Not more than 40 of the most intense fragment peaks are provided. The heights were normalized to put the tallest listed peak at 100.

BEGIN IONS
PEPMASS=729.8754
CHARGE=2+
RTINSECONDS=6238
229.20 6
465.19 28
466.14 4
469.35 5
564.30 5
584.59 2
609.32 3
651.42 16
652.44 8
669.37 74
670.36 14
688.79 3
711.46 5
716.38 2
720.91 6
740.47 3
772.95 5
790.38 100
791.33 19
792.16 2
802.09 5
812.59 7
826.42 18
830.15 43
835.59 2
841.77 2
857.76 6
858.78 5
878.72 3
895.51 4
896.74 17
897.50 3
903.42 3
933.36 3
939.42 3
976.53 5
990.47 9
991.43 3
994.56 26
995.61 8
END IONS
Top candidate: LQQVSLPEVPGEY
ID confidence: 90%
PTMs: none | Formula: C66H103N15O22 | Theoretical neutral mass: 1457.7402 Da | Matched intensity: 68% | Cleavages seen: 5 of 12 | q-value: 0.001 | Precursor neutral mass: 1457.736 Da | Order taken from the database: L1-V4, P7-E8, P10-Y13
Peak labels: 790.38 y(7), 669.37 b(6), 465.19 y(4), 994.56 b(9), 791.33 y(7) isotope, 651.42 b(6)-H2O, 670.36 b(6) isotope, 990.47 y(9), 995.61 b(9) isotope, 720.91 precursor-H2O++, 976.53 b(9)-H2O, 469.35 b(4), 564.30 y(5), 895.51 b(8), 466.14 y(4) isotope, 903.42 y(8), 991.43 y(9) isotope

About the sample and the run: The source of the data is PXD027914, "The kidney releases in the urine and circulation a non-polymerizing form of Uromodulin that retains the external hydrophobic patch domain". The sample analysed here came from Homo sapiens. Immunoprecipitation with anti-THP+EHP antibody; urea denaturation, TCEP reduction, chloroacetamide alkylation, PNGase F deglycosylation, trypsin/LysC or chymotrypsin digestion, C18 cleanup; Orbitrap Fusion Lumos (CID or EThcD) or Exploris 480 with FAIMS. The sample: method: Orbitrap Fusion Lumos, chymotrypsin digest, CID. The sample was digested using chymotrypsin. Ions fragmented via CID. Expect fragment mass errors of up to 0.5 m/z.